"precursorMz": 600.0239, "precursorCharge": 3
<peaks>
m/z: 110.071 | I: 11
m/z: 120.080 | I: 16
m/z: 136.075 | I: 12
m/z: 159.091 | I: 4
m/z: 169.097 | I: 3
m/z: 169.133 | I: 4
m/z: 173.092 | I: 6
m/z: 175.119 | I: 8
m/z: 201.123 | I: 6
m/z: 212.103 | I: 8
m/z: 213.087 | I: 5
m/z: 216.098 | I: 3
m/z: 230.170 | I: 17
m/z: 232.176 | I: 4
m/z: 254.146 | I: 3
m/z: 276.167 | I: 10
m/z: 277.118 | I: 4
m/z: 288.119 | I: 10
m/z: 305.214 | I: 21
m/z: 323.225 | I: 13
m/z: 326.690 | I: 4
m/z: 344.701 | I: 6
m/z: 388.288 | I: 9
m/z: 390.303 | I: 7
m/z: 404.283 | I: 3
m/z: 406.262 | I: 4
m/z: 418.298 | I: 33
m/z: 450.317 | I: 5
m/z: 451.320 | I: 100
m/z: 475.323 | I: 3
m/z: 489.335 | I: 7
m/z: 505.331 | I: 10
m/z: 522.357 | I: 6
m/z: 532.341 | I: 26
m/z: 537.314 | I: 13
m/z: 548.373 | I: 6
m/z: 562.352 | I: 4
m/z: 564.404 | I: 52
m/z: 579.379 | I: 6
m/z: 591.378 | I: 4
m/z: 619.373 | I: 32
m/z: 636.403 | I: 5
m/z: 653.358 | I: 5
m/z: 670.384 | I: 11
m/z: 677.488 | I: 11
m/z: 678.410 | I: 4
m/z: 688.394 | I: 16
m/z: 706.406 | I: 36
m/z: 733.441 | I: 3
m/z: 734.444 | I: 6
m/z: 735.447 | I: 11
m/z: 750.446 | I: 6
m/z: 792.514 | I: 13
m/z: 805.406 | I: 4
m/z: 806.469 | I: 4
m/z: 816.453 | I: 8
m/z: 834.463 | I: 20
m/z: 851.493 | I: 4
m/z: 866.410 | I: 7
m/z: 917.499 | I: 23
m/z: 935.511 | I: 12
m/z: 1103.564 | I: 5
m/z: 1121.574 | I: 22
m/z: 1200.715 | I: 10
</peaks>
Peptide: [+304.2071]-LNSSQTADLLK[+304.2071]
Est. probability: 0.99
Other candidates: none close
Formula: C66[13C]14H138N16[15N]4O25
Mass error: +0.3 ppm
Explained intensity: 62%
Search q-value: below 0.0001
Protein match: TATA element modulatory factor (Tmf1, B9EKI3)
Protein positions: 537-547
Species: Mus musculus
Observed mass: 1797.050 Da
Marked peaks:
<peaks>
m/z: 110.071 | I: 11 ?
m/z: 120.080 | I: 16 ?
m/z: 136.075 | I: 12 ?
m/z: 159.091 | I: 4 ?
m/z: 169.097 | I: 3 ?
m/z: 169.133 | I: 4 ?
m/z: 173.092 | I: 6 internal TA
m/z: 175.119 | I: 8 ?
m/z: 201.123 | I: 6 ?
m/z: 212.103 | I: 8 ?
m/z: 213.087 | I: 5 ?
m/z: 216.098 | I: 3 internal SQ
m/z: 230.170 | I: 17 ?
m/z: 232.176 | I: 4 ?
m/z: 254.146 | I: 3 ?
m/z: 276.167 | I: 10 ?
m/z: 277.118 | I: 4 ?
m/z: 288.119 | I: 10 internal TAD
m/z: 305.214 | I: 21 intact tag
m/z: 323.225 | I: 13 ?
m/z: 326.690 | I: 4 ?
m/z: 344.701 | I: 6 ?
m/z: 388.288 | I: 9 ?
m/z: 390.303 | I: 7 a1
m/z: 404.283 | I: 3 ?
m/z: 406.262 | I: 4 ?
m/z: 418.298 | I: 33 b1
m/z: 450.317 | I: 5 ?
m/z: 451.320 | I: 100 y1
m/z: 475.323 | I: 3 ?
m/z: 489.335 | I: 7 ?
m/z: 505.331 | I: 10 ?
m/z: 522.357 | I: 6 ?
m/z: 532.341 | I: 26 b2
m/z: 537.314 | I: 13 ?
m/z: 548.373 | I: 6 ?
m/z: 562.352 | I: 4 ?
m/z: 564.404 | I: 52 y2
m/z: 579.379 | I: 6 ?
m/z: 591.378 | I: 4 a3
m/z: 619.373 | I: 32 b3
m/z: 636.403 | I: 5 ?
m/z: 653.358 | I: 5 ?
m/z: 670.384 | I: 11 ?
m/z: 677.488 | I: 11 y3
m/z: 678.410 | I: 4 a4
m/z: 688.394 | I: 16 b4-18
m/z: 706.406 | I: 36 b4
m/z: 733.441 | I: 3 ?
m/z: 734.444 | I: 6 ?
m/z: 735.447 | I: 11 ?
m/z: 750.446 | I: 6 ?
m/z: 792.514 | I: 13 y4
m/z: 805.406 | I: 4 ?
m/z: 806.469 | I: 4 a5
m/z: 816.453 | I: 8 b5-18
m/z: 834.463 | I: 20 b5
m/z: 851.493 | I: 4 ?
m/z: 866.410 | I: 7 ?
m/z: 917.499 | I: 23 b6-18
m/z: 935.511 | I: 12 b6
m/z: 1103.564 | I: 5 b8-18
m/z: 1121.574 | I: 22 b8
m/z: 1200.715 | I: 10 ?
</peaks>

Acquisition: The sample was sourced from Mus musculus. The study asks whether the phosphatases Phlpp1 and Phlpp2 regulate endochondral ossification and how their loss changes chondrocyte signaling. Chondrocytes from wild type, Phlpp1-/-, Phlpp2-/- and Phlpp1/2 double knockout mice were profiled by TMTpro-multiplexed total and phospho-proteomics, alongside transcriptomics. Experimental condition: material: chondrocytes; extract: total protein (unenriched); fraction: 09. Proteins were subjected to digestion with trypsin. Instrument of acquisition: Orbitrap Fusion Lumos.